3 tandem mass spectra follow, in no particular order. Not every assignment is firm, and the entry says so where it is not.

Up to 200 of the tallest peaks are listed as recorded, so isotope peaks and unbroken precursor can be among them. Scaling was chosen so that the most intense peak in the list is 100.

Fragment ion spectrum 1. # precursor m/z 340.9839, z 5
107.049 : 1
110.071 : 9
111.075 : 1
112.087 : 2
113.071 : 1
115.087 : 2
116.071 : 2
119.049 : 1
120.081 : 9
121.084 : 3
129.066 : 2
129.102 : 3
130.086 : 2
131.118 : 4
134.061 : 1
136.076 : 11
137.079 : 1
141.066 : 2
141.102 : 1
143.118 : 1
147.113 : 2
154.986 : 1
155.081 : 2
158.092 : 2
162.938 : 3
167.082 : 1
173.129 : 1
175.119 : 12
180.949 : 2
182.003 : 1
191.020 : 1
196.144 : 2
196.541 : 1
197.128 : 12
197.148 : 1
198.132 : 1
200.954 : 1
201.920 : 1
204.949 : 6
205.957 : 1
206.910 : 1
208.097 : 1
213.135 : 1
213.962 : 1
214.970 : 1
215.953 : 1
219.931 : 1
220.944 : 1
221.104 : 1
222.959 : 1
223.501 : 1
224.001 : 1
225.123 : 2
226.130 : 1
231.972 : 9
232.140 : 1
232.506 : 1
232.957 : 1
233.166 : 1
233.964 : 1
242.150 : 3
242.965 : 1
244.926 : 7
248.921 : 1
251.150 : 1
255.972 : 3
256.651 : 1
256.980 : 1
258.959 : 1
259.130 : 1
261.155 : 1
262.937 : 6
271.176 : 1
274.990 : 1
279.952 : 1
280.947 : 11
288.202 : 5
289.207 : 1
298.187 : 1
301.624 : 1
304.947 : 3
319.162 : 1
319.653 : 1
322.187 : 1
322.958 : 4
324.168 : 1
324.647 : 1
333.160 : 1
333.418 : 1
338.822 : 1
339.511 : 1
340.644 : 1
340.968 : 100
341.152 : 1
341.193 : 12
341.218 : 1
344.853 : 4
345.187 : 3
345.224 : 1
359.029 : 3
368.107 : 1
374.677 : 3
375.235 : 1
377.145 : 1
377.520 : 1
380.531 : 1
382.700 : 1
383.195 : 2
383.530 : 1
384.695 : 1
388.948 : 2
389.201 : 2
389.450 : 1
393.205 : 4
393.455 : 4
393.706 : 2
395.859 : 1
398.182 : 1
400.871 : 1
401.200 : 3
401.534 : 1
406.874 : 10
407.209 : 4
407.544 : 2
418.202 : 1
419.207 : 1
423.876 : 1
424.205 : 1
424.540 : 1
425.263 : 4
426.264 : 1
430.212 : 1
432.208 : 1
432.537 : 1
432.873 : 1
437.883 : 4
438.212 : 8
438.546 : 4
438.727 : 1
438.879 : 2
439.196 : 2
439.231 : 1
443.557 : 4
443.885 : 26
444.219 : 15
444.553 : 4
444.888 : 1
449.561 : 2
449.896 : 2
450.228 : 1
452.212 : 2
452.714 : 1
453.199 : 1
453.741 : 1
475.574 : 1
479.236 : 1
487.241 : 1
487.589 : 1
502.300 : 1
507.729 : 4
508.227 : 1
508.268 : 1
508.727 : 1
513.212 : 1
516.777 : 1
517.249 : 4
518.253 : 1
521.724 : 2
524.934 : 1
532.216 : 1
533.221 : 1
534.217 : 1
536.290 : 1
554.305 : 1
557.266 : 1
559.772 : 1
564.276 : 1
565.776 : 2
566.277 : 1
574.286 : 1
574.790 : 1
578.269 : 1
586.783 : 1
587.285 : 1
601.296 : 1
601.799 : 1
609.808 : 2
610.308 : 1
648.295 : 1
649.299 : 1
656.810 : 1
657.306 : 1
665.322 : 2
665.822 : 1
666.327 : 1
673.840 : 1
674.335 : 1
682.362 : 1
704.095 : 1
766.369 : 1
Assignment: LQLQADRH[Carbamidomethyl]QEHIR
Assignment confidence: favoured
Fragment matches:
ion	m/z
y1	175.119
y2	288.202
y3	425.263
y3++	213.135
y4	554.305
y5	682.362
y6++	438.727
y7++	516.777
y7+++	344.853
y8++	574.286
y8+++	383.195
y9++	609.808
y9+++	406.874
y10++	673.840
y10+++	449.561
b2	242.150
y1-NH3	158.092
y2-NH3	271.176
y4-H2O	536.290
y6-NH3++	430.212
y7-NH3++	508.268
y8-NH3++	565.776
y9-NH3++	601.296
y10-NH3++	665.322
b2-NH3	225.123
immonium H	110.071
immonium R-NH3	112.087
immonium H 13C	111.075
y2 13C	289.207
y7+++ 13C	345.187
y8+++ 13C	383.530
y9+++ 13C	407.209
y9+++ 13C2	407.544
y3 13C	426.264
y10+++ 13C	449.896
y10+++ 13C2	450.228
y8-NH3++ 13C	566.277
y8++ 13C	574.790
y9-NH3++ 13C	601.799
y9++ 13C	610.308
y10-NH3++ 13C	665.822
y10-NH3++ 13C2	666.327

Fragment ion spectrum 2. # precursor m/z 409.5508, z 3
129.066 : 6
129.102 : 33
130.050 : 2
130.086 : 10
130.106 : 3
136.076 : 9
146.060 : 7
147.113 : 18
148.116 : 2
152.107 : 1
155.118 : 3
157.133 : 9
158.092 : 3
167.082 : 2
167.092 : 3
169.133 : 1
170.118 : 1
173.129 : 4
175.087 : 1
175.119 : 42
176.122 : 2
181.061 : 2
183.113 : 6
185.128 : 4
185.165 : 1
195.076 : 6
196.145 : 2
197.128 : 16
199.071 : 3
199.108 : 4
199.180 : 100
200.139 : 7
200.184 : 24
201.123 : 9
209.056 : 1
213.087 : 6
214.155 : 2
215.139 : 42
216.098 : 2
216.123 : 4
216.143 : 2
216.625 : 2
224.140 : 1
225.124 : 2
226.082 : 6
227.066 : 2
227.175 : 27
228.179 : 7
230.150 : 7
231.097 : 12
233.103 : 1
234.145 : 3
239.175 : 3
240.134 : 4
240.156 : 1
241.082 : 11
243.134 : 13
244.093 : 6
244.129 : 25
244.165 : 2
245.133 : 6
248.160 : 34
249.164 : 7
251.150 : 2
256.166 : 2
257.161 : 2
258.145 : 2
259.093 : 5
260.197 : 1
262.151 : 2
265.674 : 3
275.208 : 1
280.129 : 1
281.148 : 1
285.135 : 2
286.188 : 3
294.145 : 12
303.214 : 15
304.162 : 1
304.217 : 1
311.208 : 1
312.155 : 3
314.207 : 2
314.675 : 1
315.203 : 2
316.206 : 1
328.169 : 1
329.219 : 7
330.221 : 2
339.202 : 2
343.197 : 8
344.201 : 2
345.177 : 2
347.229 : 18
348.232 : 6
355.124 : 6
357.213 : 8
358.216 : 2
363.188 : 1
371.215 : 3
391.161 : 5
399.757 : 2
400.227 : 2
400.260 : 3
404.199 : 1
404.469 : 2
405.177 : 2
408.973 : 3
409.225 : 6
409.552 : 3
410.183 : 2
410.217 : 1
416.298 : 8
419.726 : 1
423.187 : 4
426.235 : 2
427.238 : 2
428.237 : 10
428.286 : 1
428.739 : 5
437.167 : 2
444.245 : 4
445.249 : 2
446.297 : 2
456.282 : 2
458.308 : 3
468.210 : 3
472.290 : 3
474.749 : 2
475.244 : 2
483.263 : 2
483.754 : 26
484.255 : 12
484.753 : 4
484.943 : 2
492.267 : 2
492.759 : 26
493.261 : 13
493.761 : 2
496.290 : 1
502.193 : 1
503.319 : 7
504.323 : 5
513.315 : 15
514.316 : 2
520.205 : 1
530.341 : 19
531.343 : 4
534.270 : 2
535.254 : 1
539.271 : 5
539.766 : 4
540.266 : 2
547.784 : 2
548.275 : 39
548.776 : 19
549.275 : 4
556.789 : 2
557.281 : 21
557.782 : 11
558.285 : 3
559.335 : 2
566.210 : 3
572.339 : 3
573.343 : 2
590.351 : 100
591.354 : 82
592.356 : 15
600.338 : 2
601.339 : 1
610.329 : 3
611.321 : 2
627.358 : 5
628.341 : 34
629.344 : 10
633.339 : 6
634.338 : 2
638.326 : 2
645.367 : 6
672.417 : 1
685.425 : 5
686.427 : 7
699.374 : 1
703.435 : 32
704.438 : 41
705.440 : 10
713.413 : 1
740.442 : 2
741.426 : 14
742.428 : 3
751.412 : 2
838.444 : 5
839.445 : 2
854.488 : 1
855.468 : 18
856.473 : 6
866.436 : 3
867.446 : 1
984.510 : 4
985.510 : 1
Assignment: unknown

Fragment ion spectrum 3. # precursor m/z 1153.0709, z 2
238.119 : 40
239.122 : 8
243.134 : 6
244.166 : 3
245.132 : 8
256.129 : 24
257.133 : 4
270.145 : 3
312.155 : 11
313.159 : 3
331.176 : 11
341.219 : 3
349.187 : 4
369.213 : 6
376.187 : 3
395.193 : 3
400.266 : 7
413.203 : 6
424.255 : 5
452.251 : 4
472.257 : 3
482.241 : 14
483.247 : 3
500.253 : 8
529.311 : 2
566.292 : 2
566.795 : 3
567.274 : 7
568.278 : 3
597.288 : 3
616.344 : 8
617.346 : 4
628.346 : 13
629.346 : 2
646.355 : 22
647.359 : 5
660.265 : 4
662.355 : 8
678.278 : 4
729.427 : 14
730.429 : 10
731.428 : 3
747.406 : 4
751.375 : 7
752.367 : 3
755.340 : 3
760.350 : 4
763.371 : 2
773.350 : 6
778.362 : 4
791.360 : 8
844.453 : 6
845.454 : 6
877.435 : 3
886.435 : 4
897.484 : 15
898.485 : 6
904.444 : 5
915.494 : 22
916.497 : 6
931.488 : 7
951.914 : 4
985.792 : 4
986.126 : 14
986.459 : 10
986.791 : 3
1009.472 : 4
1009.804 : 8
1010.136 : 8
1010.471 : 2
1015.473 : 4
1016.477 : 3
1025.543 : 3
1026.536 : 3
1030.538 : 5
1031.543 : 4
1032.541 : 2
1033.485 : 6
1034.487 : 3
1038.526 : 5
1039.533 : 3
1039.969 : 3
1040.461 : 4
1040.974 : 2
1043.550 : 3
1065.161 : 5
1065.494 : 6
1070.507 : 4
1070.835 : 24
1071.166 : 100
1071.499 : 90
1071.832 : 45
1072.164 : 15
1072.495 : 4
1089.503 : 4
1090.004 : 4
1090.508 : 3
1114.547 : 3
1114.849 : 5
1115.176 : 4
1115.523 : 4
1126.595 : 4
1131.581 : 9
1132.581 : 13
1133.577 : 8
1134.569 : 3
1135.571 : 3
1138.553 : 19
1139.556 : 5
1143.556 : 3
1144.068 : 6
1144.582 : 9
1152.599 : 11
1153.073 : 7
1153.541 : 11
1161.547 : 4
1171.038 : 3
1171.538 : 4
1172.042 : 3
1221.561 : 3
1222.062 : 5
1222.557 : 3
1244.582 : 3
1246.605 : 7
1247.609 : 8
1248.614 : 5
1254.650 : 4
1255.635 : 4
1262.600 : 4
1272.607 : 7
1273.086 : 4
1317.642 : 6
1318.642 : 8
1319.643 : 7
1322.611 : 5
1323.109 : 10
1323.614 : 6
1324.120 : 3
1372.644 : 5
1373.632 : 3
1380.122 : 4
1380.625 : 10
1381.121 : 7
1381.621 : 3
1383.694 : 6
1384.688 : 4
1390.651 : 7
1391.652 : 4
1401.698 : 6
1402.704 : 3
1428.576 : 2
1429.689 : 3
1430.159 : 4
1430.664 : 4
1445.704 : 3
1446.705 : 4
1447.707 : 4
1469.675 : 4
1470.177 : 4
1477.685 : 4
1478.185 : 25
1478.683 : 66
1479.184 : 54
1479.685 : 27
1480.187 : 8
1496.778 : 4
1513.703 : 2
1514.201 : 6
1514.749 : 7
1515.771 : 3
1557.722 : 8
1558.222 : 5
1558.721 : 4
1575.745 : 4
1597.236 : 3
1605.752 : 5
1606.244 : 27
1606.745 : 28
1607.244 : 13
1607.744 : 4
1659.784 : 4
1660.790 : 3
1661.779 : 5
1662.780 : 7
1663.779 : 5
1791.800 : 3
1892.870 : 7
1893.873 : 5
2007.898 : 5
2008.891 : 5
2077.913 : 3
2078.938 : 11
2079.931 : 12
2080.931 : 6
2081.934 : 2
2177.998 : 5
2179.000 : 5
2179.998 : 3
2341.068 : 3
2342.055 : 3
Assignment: IETSC[Carbamidomethyl]SLLEQTQPATPSLW[Oxidation]K
Assignment confidence: uncertain
Fragment matches:
ion	m/z
y2	349.187
y5	646.355
y6	747.406
y8	915.494
y9	1043.550
y12	1401.698
b2	243.134
b6	678.278
b7	791.360
b8	904.444
b9	1033.485
b10	1161.547
b11	1262.600
b12	1390.651
b15	1659.784
y2-H2O	331.176
y5-H2O	628.346
y8-H2O	897.484
y9-H2O	1025.543
y10-H2O	1126.595
y11-H2O	1254.650
y11-NH3	1255.635
y12-H2O	1383.694
y13-H2O	1496.778
b4-H2O	413.203
b6-H2O	660.265
b7-H2O	773.350
b8-H2O	886.435
b9-H2O	1015.473
b11-H2O	1244.582
b12-H2O	1372.644
prec-H2O++	1144.068
prec++	1153.073
y5-H2O 13C	629.346
y5 13C	647.359
y8-H2O 13C	898.485
y8 13C	916.497
b9-H2O 13C	1016.477
b9 13C	1034.487
y12-H2O 13C	1384.688
b12 13C	1391.652
y12 13C	1402.704
b15 13C	1660.790

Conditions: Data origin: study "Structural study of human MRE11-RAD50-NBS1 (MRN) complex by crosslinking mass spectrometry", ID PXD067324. The sample comes from Homo sapiens. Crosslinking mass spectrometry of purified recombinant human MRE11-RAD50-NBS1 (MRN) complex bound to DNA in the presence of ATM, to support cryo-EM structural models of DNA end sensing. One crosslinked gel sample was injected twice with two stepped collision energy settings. The digest was prepared with trypsin. The data come from Orbitrap Exploris 480. Fragment peaks have been charge-reduced to 1+ wherever their charge could be determined.